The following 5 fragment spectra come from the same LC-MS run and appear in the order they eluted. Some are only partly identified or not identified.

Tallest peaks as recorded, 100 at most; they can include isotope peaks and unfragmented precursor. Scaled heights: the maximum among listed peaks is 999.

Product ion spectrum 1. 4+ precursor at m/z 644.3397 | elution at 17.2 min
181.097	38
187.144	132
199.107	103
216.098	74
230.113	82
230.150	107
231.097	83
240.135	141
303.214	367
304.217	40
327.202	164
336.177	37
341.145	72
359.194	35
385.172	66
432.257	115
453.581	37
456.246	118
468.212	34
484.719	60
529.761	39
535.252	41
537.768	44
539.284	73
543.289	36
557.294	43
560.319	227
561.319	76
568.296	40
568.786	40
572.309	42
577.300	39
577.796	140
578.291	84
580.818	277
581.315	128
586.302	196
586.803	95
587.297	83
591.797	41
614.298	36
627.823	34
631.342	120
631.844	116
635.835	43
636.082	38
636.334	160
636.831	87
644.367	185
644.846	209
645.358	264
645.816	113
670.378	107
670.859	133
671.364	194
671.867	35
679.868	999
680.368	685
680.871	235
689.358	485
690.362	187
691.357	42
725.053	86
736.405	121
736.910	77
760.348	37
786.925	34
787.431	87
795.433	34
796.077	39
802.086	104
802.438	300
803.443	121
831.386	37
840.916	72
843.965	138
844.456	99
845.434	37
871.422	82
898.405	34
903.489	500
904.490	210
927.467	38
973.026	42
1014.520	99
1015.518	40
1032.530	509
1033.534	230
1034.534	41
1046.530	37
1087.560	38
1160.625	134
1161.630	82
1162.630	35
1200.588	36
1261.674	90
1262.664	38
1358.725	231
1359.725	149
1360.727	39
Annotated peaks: y2+ +KR = 303.214, y3+ +E = 432.257, y4+ +Q = 560.319, y5+ +E = 689.358, y6+ +I = 802.438, y7+ +T = 903.489, y8+ +E = 1032.530, y9+ +K = 1160.625, y9++ = 580.818, y10+ +T = 1261.674, y10++ = 631.342, y11+ +P = 1358.725, y11++ = 679.868, y11+++ = 453.581, y12++ +L = 736.405, y13++ +T = 786.925, y18+++ = 725.053, b6+ = 760.348, y4-NH3+ = 543.289, y5-H2O++ = 336.177, y8-H2O+ = 1014.520, y9-NH3++ = 572.309, y11-H2O++ = 670.859, b3-NH3+ = 385.172, b7-NH3+ = 871.422, internal PT-H2O = 181.097, internal PT = 199.107, internal NT = 216.098, internal TQ = 230.113, internal TK = 230.150, internal TE = 231.097, internal PTK = 327.202, internal TKE = 359.194, internal PTKE = 456.246, internal PTKET = 557.294, internal PTKETI = 670.378, y2+ 13C = 304.217, y4+ 13C = 561.319, y9++ 13C = 581.315, y10++ 13C = 631.844, y11-H2O++ 13C = 671.364, y11-H2O++ 13C2 = 671.867, y11++ 13C = 680.368, y11++ 13C2 = 680.871, y5+ 13C = 690.362, y12++ 13C = 736.910, y6+ 13C = 803.443, y7+ 13C = 904.490, y8-H2O+ 13C = 1015.518, y8+ 13C = 1033.534, y8+ 13C2 = 1034.534, y9+ 13C = 1161.630, y9+ 13C2 = 1162.630, y11+ 13C = 1359.725, y11+ 13C2 = 1360.727
Match: [+43.0058]-KTETQEKNTLPTKETIEQEKR
How sure: 99%
Error: +0.0 ppm
Observed mass: 2573.330 Da

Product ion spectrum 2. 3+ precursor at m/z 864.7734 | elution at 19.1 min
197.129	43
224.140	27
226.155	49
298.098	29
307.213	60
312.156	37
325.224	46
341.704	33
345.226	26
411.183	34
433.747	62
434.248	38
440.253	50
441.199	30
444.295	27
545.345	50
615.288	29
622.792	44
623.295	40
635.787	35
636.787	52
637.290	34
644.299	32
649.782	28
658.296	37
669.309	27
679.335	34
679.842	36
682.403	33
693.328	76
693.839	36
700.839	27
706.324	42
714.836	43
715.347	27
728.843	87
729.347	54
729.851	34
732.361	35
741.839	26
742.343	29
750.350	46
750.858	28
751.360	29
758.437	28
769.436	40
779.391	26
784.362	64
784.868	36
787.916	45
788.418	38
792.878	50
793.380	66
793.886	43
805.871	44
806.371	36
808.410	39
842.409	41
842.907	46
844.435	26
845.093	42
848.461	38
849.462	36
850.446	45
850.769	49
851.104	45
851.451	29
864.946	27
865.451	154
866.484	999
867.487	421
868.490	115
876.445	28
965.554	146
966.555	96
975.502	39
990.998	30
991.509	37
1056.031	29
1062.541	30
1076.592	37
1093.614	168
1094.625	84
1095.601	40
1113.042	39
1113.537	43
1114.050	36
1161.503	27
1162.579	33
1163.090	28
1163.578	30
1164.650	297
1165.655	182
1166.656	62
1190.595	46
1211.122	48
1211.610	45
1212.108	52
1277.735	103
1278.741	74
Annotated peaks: y3+ +VAR = 345.226, y4+ +V = 444.295, y5+ +T = 545.345, y6+ +H = 682.403, y6++ = 341.704, y7+ +S = 769.436, y8+ +P = 866.484, y8++ = 433.747, y9+ +V = 965.554, y10+ +Q = 1093.614, y11+ +A = 1164.650, y12+ +L = 1277.735, y14++ +C[+57.0215]H = 787.916, y17++ +YKD = 990.998, y19++ +DE = 1113.042, y20++ +V = 1162.579, y21++ +P = 1211.122, b10++ = 658.296, b11++ +L = 714.836, b12++ +A = 750.350, y10-NH3+ = 1076.592, b9-NH3+ = 1161.503, b10-NH3++ = 649.782, b11-NH3++ = 706.324, b12-NH3++ = 741.839, b13-NH3++ = 805.871, internal PV = 197.129, internal C[+57.0215]H = 298.098, internal PVD = 312.156, internal C[+57.0215]HL = 411.183, internal PVDE = 441.199, internal PVDEYK = 732.361, y8++ 13C = 434.248, b12-NH3++ 13C = 742.343, b12++ 13C = 750.858, b12++ 13C2 = 751.360, y14++ 13C = 788.418, b13-NH3++ 13C = 806.371, y8+ 13C = 867.487, y8+ 13C2 = 868.490, y9+ 13C = 966.555, y10+ 13C = 1094.625, y19++ 13C = 1113.537, y20++ 13C = 1163.090, y11+ 13C = 1165.655, y11+ 13C2 = 1166.656, y12+ 13C = 1278.741
Match: [+43.0058]-KPVDEYKDC[+57.0215]HLAQVPSHTVVAR
How sure: 95%
Error: +2.7 ppm
Observed mass: 2591.298 Da

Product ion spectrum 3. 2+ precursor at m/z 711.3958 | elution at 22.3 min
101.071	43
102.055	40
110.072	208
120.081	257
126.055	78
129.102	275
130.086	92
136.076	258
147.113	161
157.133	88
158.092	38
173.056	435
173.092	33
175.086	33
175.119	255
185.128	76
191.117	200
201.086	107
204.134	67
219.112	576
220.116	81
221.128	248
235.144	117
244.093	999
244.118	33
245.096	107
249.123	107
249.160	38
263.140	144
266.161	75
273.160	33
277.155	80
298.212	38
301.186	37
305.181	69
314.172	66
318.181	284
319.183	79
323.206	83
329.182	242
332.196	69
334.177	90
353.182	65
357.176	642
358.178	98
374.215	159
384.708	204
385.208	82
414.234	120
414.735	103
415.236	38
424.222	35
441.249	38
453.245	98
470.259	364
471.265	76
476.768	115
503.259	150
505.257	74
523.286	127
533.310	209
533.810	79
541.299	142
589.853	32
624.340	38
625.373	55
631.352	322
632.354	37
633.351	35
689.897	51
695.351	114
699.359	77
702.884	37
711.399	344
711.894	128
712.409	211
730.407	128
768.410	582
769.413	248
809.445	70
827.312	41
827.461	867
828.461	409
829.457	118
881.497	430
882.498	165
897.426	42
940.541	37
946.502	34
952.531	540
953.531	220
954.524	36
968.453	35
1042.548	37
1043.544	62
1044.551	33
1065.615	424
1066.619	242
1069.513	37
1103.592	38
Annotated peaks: y1+ +R = 175.119, y3+ +AQ = 374.215, y4+ +E = 503.259, y5+ +K = 631.352, y6+ +H = 768.410, y6++ = 384.708, y7+ +I = 881.497, y7++ = 441.249, y8+ +A = 952.531, y8++ = 476.768, y9+ +L = 1065.615, y9++ = 533.310, y10++ +I = 589.853, y11++ +A = 625.373, b1+ +[+43.0058]-E = 173.056, b2+ +A = 244.093, b3+ +I = 357.176, b4+ +L = 470.259, b5+ +A = 541.299, b11++ = 624.340, y1-NH3+ = 158.092, b5-H2O+ = 523.286, a3+ = 329.182, p-NH3++ = 702.884, p++ = 711.399, internal AI-CO = 157.133, internal EA-CO = 173.092, internal AI = 185.128, internal EA = 201.086, internal HK = 266.161, internal AIL = 298.212, Q immonium = 101.071, E immonium = 102.055, H immonium = 110.072, b2+ 13C = 245.096, b3+ 13C = 358.178, y6++ 13C = 385.208, b4+ 13C = 471.265, y9++ 13C = 533.810, y5+ 13C = 632.354, y6+ 13C = 769.413, y7+ 13C = 882.498, y8+ 13C = 953.531, y9+ 13C = 1066.619
Match: [+43.0058]-EAILAIHKEAQR
How sure: 99%
Error: -1.1 ppm
Observed mass: 1420.777 Da

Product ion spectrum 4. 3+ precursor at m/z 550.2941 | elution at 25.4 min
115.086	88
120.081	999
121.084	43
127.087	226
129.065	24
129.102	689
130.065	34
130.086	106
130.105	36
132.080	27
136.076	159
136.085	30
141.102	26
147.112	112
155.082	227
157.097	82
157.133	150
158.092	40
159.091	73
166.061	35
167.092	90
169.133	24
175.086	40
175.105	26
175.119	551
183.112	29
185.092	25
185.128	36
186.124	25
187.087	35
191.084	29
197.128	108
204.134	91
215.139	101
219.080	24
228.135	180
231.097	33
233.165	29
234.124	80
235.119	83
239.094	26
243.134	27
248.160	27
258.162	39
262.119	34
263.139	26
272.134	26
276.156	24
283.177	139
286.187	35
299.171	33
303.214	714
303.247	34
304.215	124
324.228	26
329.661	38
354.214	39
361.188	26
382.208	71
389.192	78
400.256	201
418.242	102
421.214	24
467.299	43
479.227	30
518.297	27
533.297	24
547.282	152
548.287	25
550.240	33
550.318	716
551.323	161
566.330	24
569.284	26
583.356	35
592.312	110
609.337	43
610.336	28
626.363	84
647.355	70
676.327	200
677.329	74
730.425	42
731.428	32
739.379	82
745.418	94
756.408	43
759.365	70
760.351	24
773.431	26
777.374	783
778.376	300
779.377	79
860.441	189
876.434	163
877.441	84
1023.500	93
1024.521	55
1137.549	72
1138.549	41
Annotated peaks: y1+ +R = 175.119, y2+ +K = 303.214, y3+ +D = 418.242, y4+ +E = 547.282, y5+ +E = 676.327, y6+ +T = 777.374, y6++ = 389.192, y7+ +V = 876.434, y8+ +F = 1023.500, y9+ +N = 1137.549, y9++ = 569.284, y13++ = 739.379, b6+ = 626.363, b7+ +F = 773.431, y1-NH3+ = 158.092, y2-NH3+ = 286.187, y5-H2O++ = 329.661, y6-H2O+ = 759.365, y6-NH3+ = 760.351, b4-NH3+ = 382.208, b6-NH3+ = 609.337, b7-NH3+ = 756.408, internal GV-CO = 129.102, internal GV = 157.097, internal AI-CO = 157.133, internal AI = 185.128, internal IN = 228.135, internal TE = 231.097, internal NF-CO = 234.124, internal NF = 262.119, internal AIN = 299.171, internal NFV = 361.188, F immonium = 120.081, F immonium 13C = 121.084, internal GV-CO 13C = 130.105, y2+ 13C = 304.215, y4+ 13C = 548.287, b6-NH3+ 13C = 610.336, y5+ 13C = 677.329, y6+ 13C = 778.376, y6+ 13C2 = 779.377, y7+ 13C = 877.441, y9+ 13C = 1138.549
Match: [+43.0058]-KGVAINFVTEEDKR
How sure: 99%
Error: +1.5 ppm
Observed mass: 1647.860 Da

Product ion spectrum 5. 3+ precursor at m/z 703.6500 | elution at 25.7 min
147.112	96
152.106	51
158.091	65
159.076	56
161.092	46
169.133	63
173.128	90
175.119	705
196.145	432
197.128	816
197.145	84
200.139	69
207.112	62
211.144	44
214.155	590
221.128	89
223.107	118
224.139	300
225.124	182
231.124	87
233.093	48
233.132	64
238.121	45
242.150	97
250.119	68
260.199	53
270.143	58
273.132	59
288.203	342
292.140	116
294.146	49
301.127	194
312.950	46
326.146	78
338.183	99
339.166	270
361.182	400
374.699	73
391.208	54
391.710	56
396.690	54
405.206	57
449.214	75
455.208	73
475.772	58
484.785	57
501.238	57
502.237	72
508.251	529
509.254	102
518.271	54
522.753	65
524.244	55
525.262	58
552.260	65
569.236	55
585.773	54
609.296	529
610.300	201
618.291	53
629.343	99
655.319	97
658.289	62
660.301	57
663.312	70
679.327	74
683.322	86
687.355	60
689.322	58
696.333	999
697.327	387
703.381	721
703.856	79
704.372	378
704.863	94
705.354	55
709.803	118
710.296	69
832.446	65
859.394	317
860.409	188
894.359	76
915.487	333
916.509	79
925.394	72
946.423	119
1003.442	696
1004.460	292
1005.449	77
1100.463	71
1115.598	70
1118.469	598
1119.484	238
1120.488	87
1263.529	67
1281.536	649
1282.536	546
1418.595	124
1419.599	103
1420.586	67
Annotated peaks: y1+ +R = 175.119, y3+ +GE = 361.182, y4+ +F = 508.251, y5+ +T = 609.296, y6+ +S = 696.333, y7+ +Y = 859.394, y8+ +S = 946.423, y9+ +G = 1003.442, y10+ +D = 1118.469, y11+ +Y = 1281.536, y12+ +H = 1418.595, y12++ = 709.803, y1-NH3+ = 158.091, y10-H2O+ = 1100.463, y11-H2O+ = 1263.529, internal HY-CO = 273.132, internal HY = 301.127, y4+ 13C = 509.254, y5+ 13C = 610.300, y11+ 13C = 1282.536, y12+ 13C = 1419.599
Match: [+43.0058]-QLN[+0.9840]YKHYDGSYSTFGER
How sure: 40%
Lower-ranked matches: Q[+0.9840]LNYK[+43.0058]HYDGSYSTFGER, 30%; [+43.0058]-Q[+0.9840]LNYKHYDGSYSTFGER, 25%
The fragments leave the site open.
Observed mass: 2107.928 Da

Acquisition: The sample was taken from Homo sapiens. Tissue protein digested; peptides fractionated by basic reversed-phase LC into 12 fractions; label-free LC-MS/MS on Q Exactive (data-dependent acquisition), duplicate injections. Sample conditions: material: lung tissue; clinical group: adjacent non-tumor lung; method: label-free LC-MS/MS, Q Exactive, basic reversed-phase fractionation; fraction: bRPLC fraction 02. Protease for the digest: trypsin. The fragments were produced by HCD.